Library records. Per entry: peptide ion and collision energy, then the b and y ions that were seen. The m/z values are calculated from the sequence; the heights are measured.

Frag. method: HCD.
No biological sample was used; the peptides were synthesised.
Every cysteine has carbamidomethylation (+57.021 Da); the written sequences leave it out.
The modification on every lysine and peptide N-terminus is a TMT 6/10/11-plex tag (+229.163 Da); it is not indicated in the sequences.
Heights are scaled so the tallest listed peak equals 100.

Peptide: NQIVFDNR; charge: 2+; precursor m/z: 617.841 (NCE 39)
946.520 : 22.0 b6 | 891.468 : 3.0 y7 | 831.493 : 5.0 b5 | 763.410 : 3.0 y6 | 684.424 : 17.0 b4 |
650.326 : 4.0 y5 | 585.356 : 27.0 b3 | 551.257 : 3.0 y4 | 472.272 : 31.0 b2 | 404.189 : 2.0 y3 |
344.213 : 13.0 b1 | 289.162 : 100.0 y2 | 175.119 : 16.0 y1

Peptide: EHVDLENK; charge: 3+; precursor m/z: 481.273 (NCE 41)
847.472 : 5.0 y5 | 732.445 : 8.0 y4 | 710.367 : 30.0 b4 | 619.361 : 22.0 y3 | 595.340 : 6.0 b3 |
496.272 : 100.0 b2 | 490.319 : 37.0 y2 | 376.276 : 29.0 y1 | 359.213 : 54.0 b1 | 355.687 : 86.0 b4^2+ |
310.184 : 3.0 y3^2+ | 298.174 : 7.0 b3^2+ | 248.639 : 27.0 b2^2+

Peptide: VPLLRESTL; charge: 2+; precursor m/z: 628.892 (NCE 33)
928.546 : 100.0 y8 | 831.493 : 2.0 y7 | 718.409 : 3.0 y6 | 652.460 : 9.0 b4 | 563.345 : 8.0 b8^2+ |
539.375 : 8.0 b3 | 512.821 : 3.0 b7^2+ | 469.305 : 6.0 b6^2+ | 404.784 : 7.0 b5^2+ | 329.239 : 99.0 b1 |
233.150 : 5.0 y2 | 132.102 : 2.0 y1

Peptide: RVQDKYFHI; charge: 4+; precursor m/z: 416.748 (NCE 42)
728.425 : 31.0 b4 | 698.411 : 3.0 b7^2+ | 624.877 : 10.0 b6^2+ | 613.398 : 5.0 b3 | 543.345 : 15.0 b5^2+ |
485.340 : 12.0 b2 | 465.943 : 6.0 b7^3+ | 416.920 : 25.0 b6^3+ | 416.229 : 16.0 y3 | 386.271 : 10.0 b1 |
364.716 : 100.0 b4^2+ | 362.566 : 32.0 b5^3+ | 307.203 : 13.0 b3^2+ | 269.161 : 21.0 y2 | 243.174 : 4.0 b2^2+ |
193.639 : 11.0 b1^2+ | 132.102 : 17.0 y1

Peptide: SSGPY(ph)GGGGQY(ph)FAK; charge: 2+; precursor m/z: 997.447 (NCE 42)
1193.555 : 12.0 y9 | 1157.483 : 7.0 b10 | 1136.534 : 8.0 y8 | 1079.512 : 10.0 y7 | 1029.424 : 9.0 b9 |
1022.491 : 11.0 y6 | 972.403 : 6.0 b8 | 915.381 : 10.0 b7 | 858.360 : 8.0 b6 | 837.411 : 12.0 y4 |
801.338 : 12.0 b5 | 594.381 : 45.0 y3 | 558.308 : 5.0 b4 | 461.256 : 67.0 b3 | 447.313 : 63.0 y2 |
404.234 : 72.0 b2 | 376.276 : 100.0 y1 | 317.202 : 91.0 b1

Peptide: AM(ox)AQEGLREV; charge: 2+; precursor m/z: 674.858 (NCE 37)
1048.509 : 6.5 y9 | 946.487 : 13.0 b7 | 901.474 : 58.4 y8 | 833.402 : 28.6 b6 | 830.437 : 20.8 y7 |
776.381 : 22.1 b5 | 702.378 : 16.9 y6 | 647.338 : 19.5 b4 | 616.319 : 11.7 b9^2+ | 573.336 : 100.0 y5 |
551.797 : 23.4 b8^2+ | 519.280 : 14.3 b3 | 516.314 : 5.2 y4 | 448.243 : 15.6 b2 | 403.230 : 13.0 y3 |
301.207 : 67.5 b1 | 247.129 : 5.2 y2 | 118.086 : 3.9 y1

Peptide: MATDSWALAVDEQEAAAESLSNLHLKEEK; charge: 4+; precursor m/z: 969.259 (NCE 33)
1300.184 : 22.2 y19^2+ | 1275.661 : 22.2 b10 | 1242.671 : 11.1 y18^2+ | 1178.150 : 22.2 y17^2+ | 1176.592 : 33.3 b9 |
1114.120 : 44.4 y16^2+ | 1105.555 : 44.4 b8 | 1049.599 : 66.7 y15^2+ | 1014.081 : 66.7 y14^2+ | 992.471 : 100.0 b7 |
978.562 : 77.8 y13^2+ | 943.043 : 55.6 y12^2+ | 921.434 : 22.2 b6 | 878.522 : 44.4 y11^2+ | 835.006 : 22.2 y10^2+ |
778.464 : 33.3 y9^2+ | 735.354 : 22.2 b5 | 648.322 : 33.3 b4 | 634.361 : 11.1 y3 | 621.385 : 11.1 y6^2+ |
505.318 : 11.1 y2 | 376.276 : 44.4 y1

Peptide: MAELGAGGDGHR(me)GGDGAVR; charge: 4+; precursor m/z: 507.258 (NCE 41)
802.433 : 3.0 b6 | 731.396 : 29.0 b5 | 676.824 : 17.0 y15^2+ | 674.374 : 12.0 b4 | 648.314 : 9.0 y14^2+ |
631.316 : 16.0 y7 | 613.295 : 27.0 b11^2+ | 612.795 : 31.0 y13^2+ | 584.284 : 10.0 y12^2+ | 574.294 : 3.0 y6 |
561.290 : 100.0 b3 | 555.774 : 4.0 y11^2+ | 517.273 : 4.0 y5 | 498.260 : 44.0 y10^2+ | 489.247 : 2.0 y16^3+ |
469.749 : 3.0 y9^2+ | 432.248 : 33.0 b2 | 408.866 : 4.0 y13^3+ | 402.246 : 44.0 y4 | 401.220 : 3.0 y8^2+ |
389.859 : 2.0 y12^3+ | 361.211 : 18.0 b1 | 332.509 : 4.0 y10^3+ | 175.119 : 26.0 y1

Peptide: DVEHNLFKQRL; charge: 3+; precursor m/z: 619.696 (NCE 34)
1147.715 : 7.1 y7 | 920.588 : 14.3 y5 | 824.410 : 14.3 b5 | 785.443 : 14.3 b9^2+ | 756.946 : 35.7 y10^2+ |
721.414 : 7.1 b8^2+ | 710.367 : 21.4 b4 | 707.412 : 21.4 y9^2+ | 642.891 : 64.3 y8^2+ | 574.361 : 14.3 y7^2+ |
573.308 : 100.0 b3 | 469.251 : 28.6 b6^2+ | 460.798 : 7.1 y5^2+ | 444.266 : 28.6 b2 | 412.709 : 100.0 b5^2+ |
355.687 : 57.1 b4^2+ | 345.197 : 92.9 b1 | 288.203 : 7.1 y2 | 132.102 : 7.1 y1

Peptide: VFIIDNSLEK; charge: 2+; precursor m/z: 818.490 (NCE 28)
1307.741 : 37.0 y9 | 1260.704 : 14.0 b9 | 1160.672 : 17.0 y8 | 1131.661 : 5.0 b8 | 1047.588 : 36.0 y7 |
1018.577 : 8.0 b7 | 934.504 : 34.0 y6 | 931.545 : 7.0 b6 | 819.477 : 100.0 y5 | 817.502 : 75.0 b5 |
705.434 : 12.0 y4 | 702.475 : 30.0 b4 | 654.374 : 2.0 y9^2+ | 618.402 : 8.0 y3 | 589.391 : 48.0 b3 |
505.318 : 16.0 y2 | 476.307 : 43.0 b2 | 376.276 : 37.0 y1 | 329.239 : 73.0 b1